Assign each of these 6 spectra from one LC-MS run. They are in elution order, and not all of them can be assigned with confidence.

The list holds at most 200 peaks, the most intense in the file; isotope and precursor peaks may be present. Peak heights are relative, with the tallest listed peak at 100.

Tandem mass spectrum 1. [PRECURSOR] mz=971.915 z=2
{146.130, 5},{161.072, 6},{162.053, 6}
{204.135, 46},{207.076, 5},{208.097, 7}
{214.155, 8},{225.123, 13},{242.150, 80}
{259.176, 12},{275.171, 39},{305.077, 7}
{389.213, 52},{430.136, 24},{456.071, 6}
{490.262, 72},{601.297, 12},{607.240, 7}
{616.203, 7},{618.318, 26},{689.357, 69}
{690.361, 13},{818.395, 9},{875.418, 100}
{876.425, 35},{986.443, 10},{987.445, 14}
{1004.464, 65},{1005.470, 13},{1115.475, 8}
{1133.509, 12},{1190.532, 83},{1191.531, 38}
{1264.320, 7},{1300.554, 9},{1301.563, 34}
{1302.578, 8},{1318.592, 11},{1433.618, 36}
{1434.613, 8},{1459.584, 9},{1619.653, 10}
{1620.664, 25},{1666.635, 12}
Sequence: unidentified

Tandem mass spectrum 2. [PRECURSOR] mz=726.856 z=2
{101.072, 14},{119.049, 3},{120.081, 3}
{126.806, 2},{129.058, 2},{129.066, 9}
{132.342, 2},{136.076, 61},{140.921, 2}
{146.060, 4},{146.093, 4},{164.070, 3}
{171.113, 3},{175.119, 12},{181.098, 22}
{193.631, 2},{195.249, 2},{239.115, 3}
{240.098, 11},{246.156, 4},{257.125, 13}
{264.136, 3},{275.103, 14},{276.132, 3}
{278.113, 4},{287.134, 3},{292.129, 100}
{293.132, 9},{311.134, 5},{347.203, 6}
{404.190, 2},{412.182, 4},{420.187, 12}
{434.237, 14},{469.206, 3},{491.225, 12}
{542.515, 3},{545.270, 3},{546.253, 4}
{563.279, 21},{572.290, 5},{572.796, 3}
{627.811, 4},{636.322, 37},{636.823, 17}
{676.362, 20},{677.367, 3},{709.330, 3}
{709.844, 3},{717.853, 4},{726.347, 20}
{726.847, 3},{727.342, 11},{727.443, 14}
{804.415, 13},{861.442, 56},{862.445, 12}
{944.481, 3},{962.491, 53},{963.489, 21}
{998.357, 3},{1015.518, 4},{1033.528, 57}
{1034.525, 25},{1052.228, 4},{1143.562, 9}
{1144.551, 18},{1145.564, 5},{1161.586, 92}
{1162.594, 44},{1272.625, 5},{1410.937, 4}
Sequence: none found

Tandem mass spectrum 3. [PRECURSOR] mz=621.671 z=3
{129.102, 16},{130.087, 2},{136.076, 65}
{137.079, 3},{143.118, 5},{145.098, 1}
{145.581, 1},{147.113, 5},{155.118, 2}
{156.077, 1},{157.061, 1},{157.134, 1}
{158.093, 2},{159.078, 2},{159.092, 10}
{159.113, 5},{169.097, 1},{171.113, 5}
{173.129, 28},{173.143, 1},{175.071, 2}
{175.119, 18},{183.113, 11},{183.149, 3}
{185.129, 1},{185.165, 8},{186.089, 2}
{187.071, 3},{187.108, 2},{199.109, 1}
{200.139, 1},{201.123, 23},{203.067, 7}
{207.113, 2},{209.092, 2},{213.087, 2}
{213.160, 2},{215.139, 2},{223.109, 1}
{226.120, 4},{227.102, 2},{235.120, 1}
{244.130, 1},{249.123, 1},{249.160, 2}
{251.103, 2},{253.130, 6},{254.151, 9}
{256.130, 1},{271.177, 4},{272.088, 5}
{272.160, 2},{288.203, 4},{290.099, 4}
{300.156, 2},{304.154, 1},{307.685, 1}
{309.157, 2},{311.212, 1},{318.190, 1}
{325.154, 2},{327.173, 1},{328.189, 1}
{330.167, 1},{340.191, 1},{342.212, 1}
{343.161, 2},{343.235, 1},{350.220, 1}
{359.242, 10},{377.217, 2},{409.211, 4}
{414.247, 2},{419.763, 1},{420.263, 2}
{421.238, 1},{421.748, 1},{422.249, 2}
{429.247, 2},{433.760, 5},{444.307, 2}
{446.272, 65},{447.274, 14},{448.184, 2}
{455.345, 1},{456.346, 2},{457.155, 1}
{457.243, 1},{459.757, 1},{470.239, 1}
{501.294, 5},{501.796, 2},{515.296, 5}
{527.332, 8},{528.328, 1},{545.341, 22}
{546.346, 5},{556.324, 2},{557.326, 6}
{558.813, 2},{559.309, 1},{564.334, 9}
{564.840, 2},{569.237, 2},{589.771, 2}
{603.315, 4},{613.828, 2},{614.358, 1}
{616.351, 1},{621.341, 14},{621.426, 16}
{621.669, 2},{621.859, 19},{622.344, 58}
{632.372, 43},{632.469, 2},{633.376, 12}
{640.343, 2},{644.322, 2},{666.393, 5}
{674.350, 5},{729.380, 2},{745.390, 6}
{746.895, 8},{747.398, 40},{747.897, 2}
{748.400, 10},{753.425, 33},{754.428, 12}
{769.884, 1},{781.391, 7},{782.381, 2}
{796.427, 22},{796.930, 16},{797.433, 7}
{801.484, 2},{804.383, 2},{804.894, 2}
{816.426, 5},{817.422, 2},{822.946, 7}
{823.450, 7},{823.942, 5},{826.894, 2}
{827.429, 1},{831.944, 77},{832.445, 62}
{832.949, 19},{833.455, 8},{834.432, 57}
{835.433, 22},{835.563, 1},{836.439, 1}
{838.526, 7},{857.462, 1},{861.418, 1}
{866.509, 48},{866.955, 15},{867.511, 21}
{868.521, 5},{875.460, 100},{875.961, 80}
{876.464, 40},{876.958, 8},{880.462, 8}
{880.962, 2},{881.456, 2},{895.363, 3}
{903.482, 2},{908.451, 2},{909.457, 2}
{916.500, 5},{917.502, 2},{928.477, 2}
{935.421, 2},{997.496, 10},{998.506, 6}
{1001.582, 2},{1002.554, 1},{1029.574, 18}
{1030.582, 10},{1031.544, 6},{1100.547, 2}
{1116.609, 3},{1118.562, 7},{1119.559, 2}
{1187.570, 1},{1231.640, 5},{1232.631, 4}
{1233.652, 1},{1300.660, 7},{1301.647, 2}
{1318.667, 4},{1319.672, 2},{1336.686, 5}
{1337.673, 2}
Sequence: not identified

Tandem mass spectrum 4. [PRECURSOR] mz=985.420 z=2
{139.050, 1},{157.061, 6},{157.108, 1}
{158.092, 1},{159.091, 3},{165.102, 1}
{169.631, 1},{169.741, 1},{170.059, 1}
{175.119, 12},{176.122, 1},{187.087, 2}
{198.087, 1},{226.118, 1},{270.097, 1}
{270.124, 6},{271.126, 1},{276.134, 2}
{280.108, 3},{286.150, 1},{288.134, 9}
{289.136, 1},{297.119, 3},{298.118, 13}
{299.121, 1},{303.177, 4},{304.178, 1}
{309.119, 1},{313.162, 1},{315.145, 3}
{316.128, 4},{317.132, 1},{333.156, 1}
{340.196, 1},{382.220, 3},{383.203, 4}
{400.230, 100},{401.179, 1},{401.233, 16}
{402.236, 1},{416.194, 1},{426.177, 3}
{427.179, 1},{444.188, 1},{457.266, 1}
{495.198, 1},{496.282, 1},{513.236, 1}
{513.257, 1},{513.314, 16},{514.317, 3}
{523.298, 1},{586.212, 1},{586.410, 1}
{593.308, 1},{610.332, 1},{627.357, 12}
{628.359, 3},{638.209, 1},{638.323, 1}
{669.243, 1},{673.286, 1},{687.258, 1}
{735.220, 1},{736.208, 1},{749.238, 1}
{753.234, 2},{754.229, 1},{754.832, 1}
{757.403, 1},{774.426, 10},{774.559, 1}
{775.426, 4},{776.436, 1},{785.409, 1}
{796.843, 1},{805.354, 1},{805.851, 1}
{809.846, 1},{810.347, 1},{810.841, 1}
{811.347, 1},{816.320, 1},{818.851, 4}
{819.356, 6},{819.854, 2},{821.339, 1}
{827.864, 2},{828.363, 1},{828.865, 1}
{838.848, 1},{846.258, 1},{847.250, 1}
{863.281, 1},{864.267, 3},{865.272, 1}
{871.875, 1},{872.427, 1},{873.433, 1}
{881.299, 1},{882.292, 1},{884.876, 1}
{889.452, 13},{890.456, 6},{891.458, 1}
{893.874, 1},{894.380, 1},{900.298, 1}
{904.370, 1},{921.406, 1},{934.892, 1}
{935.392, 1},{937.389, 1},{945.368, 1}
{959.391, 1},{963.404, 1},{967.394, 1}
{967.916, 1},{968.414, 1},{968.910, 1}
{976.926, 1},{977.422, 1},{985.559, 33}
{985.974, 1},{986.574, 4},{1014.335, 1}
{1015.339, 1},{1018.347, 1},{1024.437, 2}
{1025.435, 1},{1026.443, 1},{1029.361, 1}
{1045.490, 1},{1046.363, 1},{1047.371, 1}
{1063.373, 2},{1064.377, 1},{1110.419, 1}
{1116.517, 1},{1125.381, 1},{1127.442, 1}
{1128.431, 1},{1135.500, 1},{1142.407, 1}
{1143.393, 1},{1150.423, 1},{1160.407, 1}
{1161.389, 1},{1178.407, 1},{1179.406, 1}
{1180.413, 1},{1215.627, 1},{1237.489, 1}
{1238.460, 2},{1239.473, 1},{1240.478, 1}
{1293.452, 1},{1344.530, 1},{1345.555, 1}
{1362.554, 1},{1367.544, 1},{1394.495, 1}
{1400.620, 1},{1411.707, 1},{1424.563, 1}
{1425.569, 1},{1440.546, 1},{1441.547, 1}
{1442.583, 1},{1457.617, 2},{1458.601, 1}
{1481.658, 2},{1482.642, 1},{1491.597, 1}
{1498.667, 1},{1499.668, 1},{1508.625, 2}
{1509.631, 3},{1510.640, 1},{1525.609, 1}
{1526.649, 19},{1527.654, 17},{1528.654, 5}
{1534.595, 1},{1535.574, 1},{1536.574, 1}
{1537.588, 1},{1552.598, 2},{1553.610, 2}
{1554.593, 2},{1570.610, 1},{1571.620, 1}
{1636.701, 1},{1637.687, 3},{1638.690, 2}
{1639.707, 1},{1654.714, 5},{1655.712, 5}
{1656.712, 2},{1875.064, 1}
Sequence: no reliable match

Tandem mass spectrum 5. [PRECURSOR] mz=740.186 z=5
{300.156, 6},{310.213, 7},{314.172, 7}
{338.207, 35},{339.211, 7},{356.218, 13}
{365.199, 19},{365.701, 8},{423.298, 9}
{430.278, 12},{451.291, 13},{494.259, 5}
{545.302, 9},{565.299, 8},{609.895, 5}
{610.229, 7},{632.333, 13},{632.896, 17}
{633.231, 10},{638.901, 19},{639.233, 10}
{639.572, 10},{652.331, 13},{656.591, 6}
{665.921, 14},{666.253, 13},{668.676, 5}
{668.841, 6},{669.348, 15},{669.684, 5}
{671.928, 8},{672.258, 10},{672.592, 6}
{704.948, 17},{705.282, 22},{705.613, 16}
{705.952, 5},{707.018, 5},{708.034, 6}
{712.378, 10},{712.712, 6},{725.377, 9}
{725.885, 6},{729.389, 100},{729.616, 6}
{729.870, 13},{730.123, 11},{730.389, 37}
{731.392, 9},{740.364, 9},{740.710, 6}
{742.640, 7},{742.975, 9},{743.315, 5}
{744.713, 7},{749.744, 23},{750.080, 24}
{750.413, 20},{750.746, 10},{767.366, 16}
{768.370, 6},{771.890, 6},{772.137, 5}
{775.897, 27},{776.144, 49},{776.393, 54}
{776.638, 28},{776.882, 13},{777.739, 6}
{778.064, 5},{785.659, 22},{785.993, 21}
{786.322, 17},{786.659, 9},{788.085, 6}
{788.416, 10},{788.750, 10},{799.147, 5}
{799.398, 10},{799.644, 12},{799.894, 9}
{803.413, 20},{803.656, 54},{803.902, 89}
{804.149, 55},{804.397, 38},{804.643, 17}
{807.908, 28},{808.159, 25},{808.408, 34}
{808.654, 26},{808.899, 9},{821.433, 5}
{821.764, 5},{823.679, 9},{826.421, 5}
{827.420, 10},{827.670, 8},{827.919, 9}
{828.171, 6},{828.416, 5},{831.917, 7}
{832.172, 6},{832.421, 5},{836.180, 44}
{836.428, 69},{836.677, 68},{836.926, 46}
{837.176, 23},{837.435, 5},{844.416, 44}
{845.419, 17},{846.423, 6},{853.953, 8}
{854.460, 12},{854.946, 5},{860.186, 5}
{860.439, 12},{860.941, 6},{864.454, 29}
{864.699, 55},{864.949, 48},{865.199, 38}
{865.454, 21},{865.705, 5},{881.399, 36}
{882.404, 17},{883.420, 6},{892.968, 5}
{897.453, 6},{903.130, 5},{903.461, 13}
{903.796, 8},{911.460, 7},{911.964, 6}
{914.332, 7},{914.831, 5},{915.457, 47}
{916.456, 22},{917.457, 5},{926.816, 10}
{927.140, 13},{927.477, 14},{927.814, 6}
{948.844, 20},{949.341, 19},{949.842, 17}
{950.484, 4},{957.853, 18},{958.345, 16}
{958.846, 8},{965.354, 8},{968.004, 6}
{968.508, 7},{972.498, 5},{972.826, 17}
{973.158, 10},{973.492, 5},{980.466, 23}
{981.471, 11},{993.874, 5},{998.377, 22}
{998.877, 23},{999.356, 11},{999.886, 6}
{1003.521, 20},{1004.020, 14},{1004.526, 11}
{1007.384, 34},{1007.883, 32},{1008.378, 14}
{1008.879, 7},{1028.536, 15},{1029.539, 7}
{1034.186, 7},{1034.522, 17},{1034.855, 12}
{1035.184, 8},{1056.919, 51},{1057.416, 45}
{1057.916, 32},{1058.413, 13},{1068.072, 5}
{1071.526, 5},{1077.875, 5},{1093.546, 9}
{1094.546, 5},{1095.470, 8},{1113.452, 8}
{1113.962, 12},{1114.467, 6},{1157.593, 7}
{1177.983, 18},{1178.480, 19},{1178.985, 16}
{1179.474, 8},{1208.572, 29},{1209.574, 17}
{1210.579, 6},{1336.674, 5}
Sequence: not identified

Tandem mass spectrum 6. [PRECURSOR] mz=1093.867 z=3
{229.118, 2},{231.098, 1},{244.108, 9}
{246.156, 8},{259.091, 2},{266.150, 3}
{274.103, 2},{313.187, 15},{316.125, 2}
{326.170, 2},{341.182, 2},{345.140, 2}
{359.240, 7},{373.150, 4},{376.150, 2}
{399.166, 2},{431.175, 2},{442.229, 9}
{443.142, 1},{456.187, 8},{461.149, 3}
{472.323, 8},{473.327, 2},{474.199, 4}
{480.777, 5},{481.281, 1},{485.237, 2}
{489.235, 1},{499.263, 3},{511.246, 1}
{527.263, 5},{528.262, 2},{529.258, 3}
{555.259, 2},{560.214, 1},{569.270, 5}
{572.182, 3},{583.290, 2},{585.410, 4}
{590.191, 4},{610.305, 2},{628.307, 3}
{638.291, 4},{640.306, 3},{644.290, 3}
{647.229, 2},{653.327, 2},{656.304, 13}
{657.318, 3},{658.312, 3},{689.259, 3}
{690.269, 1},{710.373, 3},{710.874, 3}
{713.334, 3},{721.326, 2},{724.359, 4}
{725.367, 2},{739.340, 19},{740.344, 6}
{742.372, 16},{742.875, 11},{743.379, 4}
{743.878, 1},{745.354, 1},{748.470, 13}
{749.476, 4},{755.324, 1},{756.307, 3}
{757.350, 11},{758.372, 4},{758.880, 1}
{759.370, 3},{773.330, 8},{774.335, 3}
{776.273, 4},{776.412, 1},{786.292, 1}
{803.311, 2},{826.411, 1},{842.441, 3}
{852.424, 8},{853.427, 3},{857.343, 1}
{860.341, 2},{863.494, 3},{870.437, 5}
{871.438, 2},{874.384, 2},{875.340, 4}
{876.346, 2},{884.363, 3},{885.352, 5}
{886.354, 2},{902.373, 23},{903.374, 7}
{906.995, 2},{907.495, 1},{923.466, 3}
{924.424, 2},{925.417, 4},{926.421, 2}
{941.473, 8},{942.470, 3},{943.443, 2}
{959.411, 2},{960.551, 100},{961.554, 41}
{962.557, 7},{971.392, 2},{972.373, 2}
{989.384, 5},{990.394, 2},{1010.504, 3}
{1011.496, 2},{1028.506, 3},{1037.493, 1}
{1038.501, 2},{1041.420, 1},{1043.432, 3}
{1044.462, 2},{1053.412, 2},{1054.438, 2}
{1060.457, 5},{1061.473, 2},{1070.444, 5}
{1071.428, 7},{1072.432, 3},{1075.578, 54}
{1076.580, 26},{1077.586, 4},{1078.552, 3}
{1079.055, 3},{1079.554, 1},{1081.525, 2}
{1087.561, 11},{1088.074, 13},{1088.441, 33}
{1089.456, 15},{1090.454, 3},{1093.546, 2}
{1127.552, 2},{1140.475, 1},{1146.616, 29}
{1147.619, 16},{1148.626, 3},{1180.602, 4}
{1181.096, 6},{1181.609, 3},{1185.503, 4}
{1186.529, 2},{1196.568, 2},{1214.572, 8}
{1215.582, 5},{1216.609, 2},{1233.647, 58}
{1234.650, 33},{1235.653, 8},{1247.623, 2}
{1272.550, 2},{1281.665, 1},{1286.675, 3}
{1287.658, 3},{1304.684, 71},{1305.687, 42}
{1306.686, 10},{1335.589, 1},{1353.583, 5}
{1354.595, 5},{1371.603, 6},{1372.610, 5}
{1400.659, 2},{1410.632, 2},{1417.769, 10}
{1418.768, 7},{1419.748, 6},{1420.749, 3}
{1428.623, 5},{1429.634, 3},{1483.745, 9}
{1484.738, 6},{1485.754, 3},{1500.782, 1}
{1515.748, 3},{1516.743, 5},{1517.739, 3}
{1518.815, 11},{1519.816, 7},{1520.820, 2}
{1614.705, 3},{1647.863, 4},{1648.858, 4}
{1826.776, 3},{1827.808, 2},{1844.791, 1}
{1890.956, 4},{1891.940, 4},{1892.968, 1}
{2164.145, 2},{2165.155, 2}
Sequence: unidentified

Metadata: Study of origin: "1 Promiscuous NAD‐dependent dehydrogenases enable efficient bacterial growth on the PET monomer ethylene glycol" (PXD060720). Sample origin: Paracoccus denitrificans SD1. Proteins were subjected to digestion with trypsin. Tandem mass spectra were obtained on Orbitrap Exploris 480 by means of HCD fragmentation.